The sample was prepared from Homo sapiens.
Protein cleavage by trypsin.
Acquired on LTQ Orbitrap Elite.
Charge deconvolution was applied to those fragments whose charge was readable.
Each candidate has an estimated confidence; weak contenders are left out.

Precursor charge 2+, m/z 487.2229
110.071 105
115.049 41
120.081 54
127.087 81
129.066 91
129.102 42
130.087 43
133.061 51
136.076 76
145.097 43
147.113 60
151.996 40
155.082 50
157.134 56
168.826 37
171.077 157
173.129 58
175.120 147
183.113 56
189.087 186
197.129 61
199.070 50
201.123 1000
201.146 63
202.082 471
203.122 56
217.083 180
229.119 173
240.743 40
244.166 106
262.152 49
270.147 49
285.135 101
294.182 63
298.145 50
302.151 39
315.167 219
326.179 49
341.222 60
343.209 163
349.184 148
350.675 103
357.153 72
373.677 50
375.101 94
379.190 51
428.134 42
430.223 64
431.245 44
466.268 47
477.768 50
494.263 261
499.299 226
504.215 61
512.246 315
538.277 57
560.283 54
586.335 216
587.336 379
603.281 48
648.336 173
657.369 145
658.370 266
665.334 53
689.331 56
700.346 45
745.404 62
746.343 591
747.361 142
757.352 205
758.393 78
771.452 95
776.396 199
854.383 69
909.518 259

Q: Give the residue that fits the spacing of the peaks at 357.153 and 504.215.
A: The residue mass of phenylalanine (F) is 147.068, which matches the gap of 147.062.

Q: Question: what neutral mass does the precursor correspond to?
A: Subtract 1.00728 from the m/z and multiply the result by 2: 972.431 Da.

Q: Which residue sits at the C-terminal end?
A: Residue: asparagine (N).

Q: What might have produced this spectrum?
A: {"TDGPVFHSN": "99%"}

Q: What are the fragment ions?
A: H immonium 110.071; y1-H2O 115.049; F immonium 120.081; y1 133.061; a2 189.087; b2-H2O 199.070; y2-H2O 202.082; b2 217.083; y5++ 302.151; y6++ 350.675; y3 357.153; y7++ 379.190; y4 504.215; y5 603.281; y6 700.346; y7 757.352; y8-H2O 854.383

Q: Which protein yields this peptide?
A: Angiomotin (AMOT, Q4VCS5), residues 1052 to 1060.

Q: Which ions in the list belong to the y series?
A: y1, y3, y4, y5, y6 and y7.